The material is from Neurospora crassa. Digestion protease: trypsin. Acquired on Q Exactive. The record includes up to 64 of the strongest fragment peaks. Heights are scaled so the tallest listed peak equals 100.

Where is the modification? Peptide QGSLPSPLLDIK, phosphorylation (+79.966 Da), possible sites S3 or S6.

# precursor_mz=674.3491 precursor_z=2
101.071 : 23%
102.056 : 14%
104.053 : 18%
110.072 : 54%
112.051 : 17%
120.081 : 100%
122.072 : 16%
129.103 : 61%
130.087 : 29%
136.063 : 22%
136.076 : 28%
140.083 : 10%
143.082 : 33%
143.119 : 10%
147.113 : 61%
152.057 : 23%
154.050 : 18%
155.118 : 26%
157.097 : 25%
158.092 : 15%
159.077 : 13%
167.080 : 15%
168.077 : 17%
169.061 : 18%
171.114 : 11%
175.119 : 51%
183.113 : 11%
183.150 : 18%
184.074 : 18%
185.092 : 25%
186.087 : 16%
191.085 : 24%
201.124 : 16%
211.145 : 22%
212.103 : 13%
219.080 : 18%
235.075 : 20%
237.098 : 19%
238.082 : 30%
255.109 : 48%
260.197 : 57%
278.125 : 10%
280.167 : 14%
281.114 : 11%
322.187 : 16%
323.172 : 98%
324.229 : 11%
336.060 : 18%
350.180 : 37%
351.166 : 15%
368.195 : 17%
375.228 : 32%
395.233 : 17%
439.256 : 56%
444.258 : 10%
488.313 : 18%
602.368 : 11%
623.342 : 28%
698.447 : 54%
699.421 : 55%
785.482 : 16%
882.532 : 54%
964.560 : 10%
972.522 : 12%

The fragment evidence, y7 at 785.482 and y8 at 882.532, agrees with S3 but not with S6. S3 carries the modification: QGS(+79.97)LPSPLLDIK.

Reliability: very high, 99%
Fragment annotation: a1 at 101.07; y1-18 at 129.10; y1-17 at 130.09; y1 at 147.11; a2 at 158.09; b2-18 at 168.08; b2-17 at 169.06; b2 at 186.09; b3-98 at 255.11; y2 at 260.20; internal-PLL at 324.23; b3-17 at 336.06; b4-98 at 368.20; y3 at 375.23; internal-LPSP at 395.23; internal-PLLD at 439.26; y4 at 488.31; internal-PSPLLD at 623.34; y6 at 698.45; y7 at 785.48; y8 at 882.53